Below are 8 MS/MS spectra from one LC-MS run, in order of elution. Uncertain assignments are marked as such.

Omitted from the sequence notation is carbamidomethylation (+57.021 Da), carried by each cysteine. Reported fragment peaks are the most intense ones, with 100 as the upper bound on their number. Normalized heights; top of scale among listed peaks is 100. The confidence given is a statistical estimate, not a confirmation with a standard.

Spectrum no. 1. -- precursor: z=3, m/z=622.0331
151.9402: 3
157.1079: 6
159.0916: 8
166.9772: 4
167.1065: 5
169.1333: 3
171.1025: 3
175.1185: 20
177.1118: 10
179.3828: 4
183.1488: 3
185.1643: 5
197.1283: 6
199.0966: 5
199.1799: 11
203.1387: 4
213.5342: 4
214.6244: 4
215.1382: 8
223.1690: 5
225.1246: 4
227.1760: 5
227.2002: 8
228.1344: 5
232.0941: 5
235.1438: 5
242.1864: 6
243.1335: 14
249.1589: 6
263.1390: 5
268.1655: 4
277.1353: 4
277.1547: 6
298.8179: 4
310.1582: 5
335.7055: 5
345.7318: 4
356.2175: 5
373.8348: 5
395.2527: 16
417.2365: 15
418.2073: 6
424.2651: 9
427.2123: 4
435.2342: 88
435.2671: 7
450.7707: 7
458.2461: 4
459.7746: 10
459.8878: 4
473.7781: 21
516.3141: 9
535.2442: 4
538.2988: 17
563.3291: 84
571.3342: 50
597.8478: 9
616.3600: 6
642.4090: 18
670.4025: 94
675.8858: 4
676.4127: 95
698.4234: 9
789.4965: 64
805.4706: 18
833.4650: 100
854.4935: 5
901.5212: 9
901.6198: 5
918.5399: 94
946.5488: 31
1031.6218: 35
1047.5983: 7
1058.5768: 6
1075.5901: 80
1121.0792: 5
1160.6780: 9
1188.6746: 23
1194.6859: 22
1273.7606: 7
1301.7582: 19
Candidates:
  RPAVFVYLELLKPYR - 99%
Peaks accounted for: 833.4650 (b7) | 676.4127 (y5) | 918.5399 (y7) | 670.4025 (b6) | 435.2342 (y3) | 563.3291 (y4) | 1075.5901 (b9) | 789.4965 (y6) | 571.3342 (b5) | 1031.6218 (y8) | 946.5488 (b8) | 1188.6746 (b10) | 1194.6859 (y9) | 473.7781 (b8^2) | 175.1185 (y1) | 1301.7582 (b11) | 805.4706 (a7) | 642.4090 (a6) | 538.2988 (b9^2) | 395.2527 (y6^2) | 417.2365 (b7^2) | 243.1335 (internal-LE) | 199.1799 (internal-LL-CO) | 459.7746 (y7^2) | 1160.6780 (a10) | 516.3141 (y8^2) | 597.8478 (y9^2) | 424.2651 (b4) | 215.1382 (internal-LE-CO) | 1273.7606 (a11) | 1047.5983 (a9) | 450.7707 (y7-H2O^2) | 242.1864 (internal-LK) | 418.2073 (y3-NH3) | 616.3600 (p-NH3^3) | 277.1547 (internal-YL) | 249.1589 (internal-YL-CO) | 157.1079 (y1-H2O) | 335.7055 (b6^2) | 227.1760 (internal-LL) | 854.4935 (y14^2) | 356.2175 (internal-LEL) | 263.1390 (internal-VY) | 235.1438 (internal-VY-CO) | 268.1655 (internal-PAV) | 225.1246 (internal-LE-H2O)

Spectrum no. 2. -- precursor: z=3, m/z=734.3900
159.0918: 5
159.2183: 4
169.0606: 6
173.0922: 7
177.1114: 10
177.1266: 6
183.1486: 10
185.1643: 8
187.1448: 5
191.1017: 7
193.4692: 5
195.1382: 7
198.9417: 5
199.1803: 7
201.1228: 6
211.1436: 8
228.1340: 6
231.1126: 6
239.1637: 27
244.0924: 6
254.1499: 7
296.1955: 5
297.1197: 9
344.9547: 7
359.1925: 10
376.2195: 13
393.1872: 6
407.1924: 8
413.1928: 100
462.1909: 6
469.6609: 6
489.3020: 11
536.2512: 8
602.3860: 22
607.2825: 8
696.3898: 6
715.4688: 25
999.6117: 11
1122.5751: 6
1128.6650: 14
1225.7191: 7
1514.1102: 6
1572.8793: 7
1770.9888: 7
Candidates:
  ASFTFAFDSVEGNLLLIQTK - 90%
Peaks accounted for: 715.4688 (y6) | 602.3860 (y5) | 1128.6650 (y10) | 376.2195 (y3) | 489.3020 (y4) | 999.6117 (y9) | 359.1925 (y3-NH3) | 607.2825 (b6-H2O) | 536.2512 (b5-H2O) | 407.1924 (b4)

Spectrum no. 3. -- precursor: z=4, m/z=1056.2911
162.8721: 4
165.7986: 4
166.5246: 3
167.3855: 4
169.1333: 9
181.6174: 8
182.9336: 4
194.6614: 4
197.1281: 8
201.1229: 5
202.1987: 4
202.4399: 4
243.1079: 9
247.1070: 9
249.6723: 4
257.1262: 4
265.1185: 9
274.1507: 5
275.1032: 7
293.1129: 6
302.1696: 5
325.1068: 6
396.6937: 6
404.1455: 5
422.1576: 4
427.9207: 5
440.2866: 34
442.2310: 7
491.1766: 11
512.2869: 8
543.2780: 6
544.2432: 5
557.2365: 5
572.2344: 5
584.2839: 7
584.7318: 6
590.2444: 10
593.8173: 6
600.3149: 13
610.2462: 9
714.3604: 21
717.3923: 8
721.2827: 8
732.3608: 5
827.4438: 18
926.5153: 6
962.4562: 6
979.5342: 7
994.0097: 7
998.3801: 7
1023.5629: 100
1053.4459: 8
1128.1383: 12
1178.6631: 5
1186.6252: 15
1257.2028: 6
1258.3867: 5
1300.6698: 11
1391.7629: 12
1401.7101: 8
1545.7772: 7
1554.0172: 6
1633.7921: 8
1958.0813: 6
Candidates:
  EYESVMSNLIFVAVAGRSNGLGPVVSGSTNYPVINCPPVK - 90%
Peaks accounted for: 1023.5629 (y9) | 440.2866 (y4) | 714.3604 (y6) | 827.4438 (y7) | 1186.6252 (y10) | 600.3149 (y5) | 1300.6698 (y11) | 491.1766 (b4-H2O) | 590.2444 (b5-H2O) | 265.1185 (a2) | 169.1333 (internal-PV-CO) | 1053.4459 (b9) | 197.1281 (internal-PV) | 512.2869 (y9^2) | 1401.7101 (y12) | 721.2827 (b6-H2O) | 584.2839 (internal-PVINC) | 275.1032 (b2-H2O) | 1545.7772 (y14) | 293.1129 (b2) | 593.8173 (y10^2) | 926.5153 (y8) | 404.1455 (b3-H2O) | 422.1576 (b3)

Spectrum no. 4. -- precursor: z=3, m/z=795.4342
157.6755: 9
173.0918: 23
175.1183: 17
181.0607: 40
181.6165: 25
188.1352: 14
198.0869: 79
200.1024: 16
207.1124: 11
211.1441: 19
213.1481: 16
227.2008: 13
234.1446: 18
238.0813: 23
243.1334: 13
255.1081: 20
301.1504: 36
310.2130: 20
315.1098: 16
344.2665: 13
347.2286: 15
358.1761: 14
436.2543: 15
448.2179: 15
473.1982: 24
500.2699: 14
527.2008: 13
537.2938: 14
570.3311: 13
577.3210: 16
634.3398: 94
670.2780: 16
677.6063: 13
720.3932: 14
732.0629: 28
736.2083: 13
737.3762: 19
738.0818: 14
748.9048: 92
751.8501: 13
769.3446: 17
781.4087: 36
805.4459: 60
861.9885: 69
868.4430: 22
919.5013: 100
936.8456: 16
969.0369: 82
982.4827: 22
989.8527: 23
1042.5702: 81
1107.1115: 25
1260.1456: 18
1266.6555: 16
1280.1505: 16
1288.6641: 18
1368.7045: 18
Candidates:
  TAQFVDLLGYLTLSTRSITER - 90%
Peaks accounted for: 919.5013 (y16^2) | 748.9048 (y13^2) | 969.0369 (y17^2) | 1042.5702 (y18^2) | 861.9885 (y15^2) | 805.4459 (y14^2) | 301.1504 (b3) | 173.0918 (b2) | 175.1183 (y1) | 448.2179 (b4) | 720.3932 (y12^2)

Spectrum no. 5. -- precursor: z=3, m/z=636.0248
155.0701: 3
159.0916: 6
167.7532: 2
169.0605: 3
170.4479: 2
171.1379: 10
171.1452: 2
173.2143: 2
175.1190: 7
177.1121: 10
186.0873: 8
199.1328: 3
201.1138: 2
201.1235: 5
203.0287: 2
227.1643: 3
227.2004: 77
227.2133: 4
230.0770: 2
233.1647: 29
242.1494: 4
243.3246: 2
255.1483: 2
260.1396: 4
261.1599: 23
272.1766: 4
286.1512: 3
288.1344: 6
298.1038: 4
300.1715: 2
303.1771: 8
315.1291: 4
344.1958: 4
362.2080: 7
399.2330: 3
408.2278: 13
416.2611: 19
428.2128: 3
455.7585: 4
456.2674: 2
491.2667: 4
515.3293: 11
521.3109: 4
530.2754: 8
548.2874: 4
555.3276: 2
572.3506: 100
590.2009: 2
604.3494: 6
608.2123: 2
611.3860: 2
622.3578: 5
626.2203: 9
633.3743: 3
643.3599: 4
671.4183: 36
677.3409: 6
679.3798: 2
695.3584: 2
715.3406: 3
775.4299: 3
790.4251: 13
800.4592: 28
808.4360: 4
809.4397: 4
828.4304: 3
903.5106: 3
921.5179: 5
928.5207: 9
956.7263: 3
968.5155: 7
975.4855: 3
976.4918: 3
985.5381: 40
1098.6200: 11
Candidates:
  FIFLTWIGQEVGVIQR - 99%
Peaks accounted for: 572.3506 (y5) | 985.5381 (y9) | 671.4183 (y6) | 233.1647 (a2) | 800.4592 (y7) | 261.1599 (b2) | 416.2611 (y3) | 790.4251 (b6-H2O) | 408.2278 (b3) | 515.3293 (y4) | 1098.6200 (y10) | 928.5207 (y8) | 186.0873 (internal-GQ) | 303.1771 (y2) | 175.1190 (y1) | 968.5155 (y9-NH3) | 362.2080 (internal-FLT) | 604.3494 (b5-H2O) | 159.0916 (imm(W)) | 288.1344 (internal-TW) | 622.3578 (b5) | 921.5179 (b7) | 521.3109 (b4) | 809.4397 (b6 iso1) | 808.4360 (b6) | 315.1291 (internal-GQE) | 260.1396 (internal-TW-CO) | 548.2874 (internal-FLTW) | 242.1494 (internal-IQ) | 455.7585 (y8-H2O^2) | 344.1958 (internal-FLT-H2O) | 272.1766 (internal-WI-CO) | 399.2330 (y3-NH3) | 903.5106 (b7-H2O) | 428.2128 (internal-IGQE) | 286.1512 (y2-NH3) | 300.1715 (internal-WI) | 555.3276 (y5-NH3)

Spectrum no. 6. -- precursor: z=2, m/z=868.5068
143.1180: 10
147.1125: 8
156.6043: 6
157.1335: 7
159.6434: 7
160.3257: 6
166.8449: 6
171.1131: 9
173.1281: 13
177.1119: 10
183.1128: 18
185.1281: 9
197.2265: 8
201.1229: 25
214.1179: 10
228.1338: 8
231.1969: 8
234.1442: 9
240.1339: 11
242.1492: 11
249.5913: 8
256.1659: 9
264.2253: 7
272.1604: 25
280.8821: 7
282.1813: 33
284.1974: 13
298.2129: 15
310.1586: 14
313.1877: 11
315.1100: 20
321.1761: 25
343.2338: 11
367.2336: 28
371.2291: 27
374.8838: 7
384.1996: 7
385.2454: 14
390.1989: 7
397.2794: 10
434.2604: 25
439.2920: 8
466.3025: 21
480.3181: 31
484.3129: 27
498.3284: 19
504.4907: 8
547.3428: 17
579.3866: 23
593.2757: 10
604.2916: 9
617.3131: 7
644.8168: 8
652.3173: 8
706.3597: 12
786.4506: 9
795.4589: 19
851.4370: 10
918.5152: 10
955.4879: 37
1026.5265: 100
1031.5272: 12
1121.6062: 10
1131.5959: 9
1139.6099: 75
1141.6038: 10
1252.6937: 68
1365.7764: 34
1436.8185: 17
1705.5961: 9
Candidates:
  VTVALLLACTFLLSSK - 99%
Peaks accounted for: 1026.5265 (y9) | 1139.6099 (y10) | 1252.6937 (y11) | 955.4879 (y8) | 1365.7764 (y12) | 282.1813 (b3-H2O) | 484.3129 (b5) | 371.2291 (b4) | 321.1761 (y3) | 201.1229 (b2) | 434.2604 (y4) | 272.1604 (internal-TVA) | 579.3866 (b6-H2O) | 466.3025 (b5-H2O) | 795.4589 (y7) | 183.1128 (b2-H2O) | 1436.8185 (y13) | 547.3428 (y5) | 298.2129 (internal-ALL) | 385.2454 (internal-TVAL) | 173.1281 (a2) | 284.1974 (internal-VAL) | 343.2338 (a4) | 143.1180 (internal-VA-CO) | 1121.6062 (y10-H2O) | 397.2794 (internal-VALL) | 234.1442 (y2) | 185.1281 (internal-AL) | 171.1131 (internal-VA) | 147.1125 (y1) | 157.1335 (internal-AL-CO)

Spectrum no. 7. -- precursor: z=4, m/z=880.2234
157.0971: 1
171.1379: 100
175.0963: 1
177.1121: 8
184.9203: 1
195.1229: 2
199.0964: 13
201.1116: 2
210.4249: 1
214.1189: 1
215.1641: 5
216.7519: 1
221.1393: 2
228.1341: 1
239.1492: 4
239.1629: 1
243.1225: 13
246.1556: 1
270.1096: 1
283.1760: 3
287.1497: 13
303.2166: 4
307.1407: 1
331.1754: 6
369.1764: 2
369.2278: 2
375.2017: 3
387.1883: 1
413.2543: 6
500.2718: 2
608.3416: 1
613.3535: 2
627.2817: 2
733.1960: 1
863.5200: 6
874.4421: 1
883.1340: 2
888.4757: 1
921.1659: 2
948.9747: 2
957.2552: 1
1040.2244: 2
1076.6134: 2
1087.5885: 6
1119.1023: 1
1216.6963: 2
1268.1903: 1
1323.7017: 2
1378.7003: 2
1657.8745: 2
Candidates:
  VGIMNELVQGIQVIKMYAWEKPFQAVVAEAR - 60%
  something unlisted - 40%
Peaks accounted for: 1087.5885 (y10) | 375.2017 (y3) | 627.2817 (b6-NH3) | 921.1659 (y24^3) | 246.1556 (y2) | 874.4421 (y15-NH3^2) | 608.3416 (y11^2) | 157.0971 (b2)

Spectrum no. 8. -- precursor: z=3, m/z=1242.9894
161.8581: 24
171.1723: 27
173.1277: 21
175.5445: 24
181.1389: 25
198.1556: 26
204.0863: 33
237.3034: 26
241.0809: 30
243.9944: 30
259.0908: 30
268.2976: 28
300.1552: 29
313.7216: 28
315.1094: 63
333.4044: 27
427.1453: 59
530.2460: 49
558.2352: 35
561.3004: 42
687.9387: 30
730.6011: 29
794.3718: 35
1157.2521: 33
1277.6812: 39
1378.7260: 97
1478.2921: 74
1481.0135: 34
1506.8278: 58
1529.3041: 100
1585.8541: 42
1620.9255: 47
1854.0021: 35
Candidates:
  EEEGLITPILQTAETTFAYIKTNNLYIVSTTPR - 90%
Peaks accounted for: 1378.7260 (y12) | 1478.2921 (y26^2) | 427.1453 (b4-H2O) | 1506.8278 (y13) | 530.2460 (a5) | 561.3004 (y5) | 1277.6812 (y11) | 1854.0021 (y16) | 558.2352 (b5) | 259.0908 (b2) | 241.0809 (b2-H2O) | 300.1552 (internal-EGL)

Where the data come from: Species: Drosophila melanogaster. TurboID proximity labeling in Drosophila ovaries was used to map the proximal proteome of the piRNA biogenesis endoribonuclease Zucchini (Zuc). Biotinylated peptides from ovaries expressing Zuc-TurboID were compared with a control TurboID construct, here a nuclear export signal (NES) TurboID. Experimental condition: material: ovary; extract: streptavidin-enriched biotinylated peptides. Protease used: trypsin. Run on Orbitrap Eclipse, fragmented with HCD.